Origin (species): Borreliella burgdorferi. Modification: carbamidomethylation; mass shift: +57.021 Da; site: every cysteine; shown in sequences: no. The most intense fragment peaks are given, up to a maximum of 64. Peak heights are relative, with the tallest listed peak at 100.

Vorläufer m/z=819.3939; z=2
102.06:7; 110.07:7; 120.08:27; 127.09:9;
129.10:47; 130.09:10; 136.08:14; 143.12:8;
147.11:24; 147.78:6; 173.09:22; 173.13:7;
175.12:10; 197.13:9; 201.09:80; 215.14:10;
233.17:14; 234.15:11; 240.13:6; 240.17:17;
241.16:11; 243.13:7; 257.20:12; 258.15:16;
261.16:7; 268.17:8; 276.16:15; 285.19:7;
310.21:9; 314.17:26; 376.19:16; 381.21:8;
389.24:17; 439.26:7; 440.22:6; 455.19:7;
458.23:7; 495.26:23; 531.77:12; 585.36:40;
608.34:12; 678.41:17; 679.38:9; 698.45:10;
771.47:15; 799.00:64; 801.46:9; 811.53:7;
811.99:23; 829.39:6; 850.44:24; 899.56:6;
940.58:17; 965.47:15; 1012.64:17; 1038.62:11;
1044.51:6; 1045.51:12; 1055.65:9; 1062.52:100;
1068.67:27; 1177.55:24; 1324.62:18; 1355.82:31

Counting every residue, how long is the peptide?
The peptide has 15 residues.

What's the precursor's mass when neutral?
M = (m/z − 1.00728) × 2 = 1636.773 Da.

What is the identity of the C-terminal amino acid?
Residue: lysine (K).

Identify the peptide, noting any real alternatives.
1. AEIFN[Deamidated]PN[Deamidated]GNALNFSK	confident

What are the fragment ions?
102.06	immonium E
120.08	immonium F
129.10	y1-H2O
130.09	y1-NH3
147.11	y1
173.09	a2
201.09	b2
215.14	int. EI-CO
233.17	int. IF-CO
234.15	y2
243.13	int. EI
261.16	int. IF
314.17	b3
376.19	int. IFN[Deamidated]
381.21	y3
455.19	int. PN[Deamidated]GNA
495.26	y4
531.77	y10^2
608.34	y5
679.38	y6
850.44	y8
965.47	y9
1044.51	y10-H2O
1045.51	y10-NH3
1062.52	y10
1177.55	y11
1324.62	y12

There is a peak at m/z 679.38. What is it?
m/z 679.38 is identified as y6, representing the last 6 residues (ALNFSK), charge 1+.

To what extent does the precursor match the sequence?
With a calculated m/z of 819.3939, the error comes to 0.0 ppm.

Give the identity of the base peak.
You are looking at y10 at m/z 1062.52, which corresponds to the last 10 residues (PNGNALNFSK), charge 1+.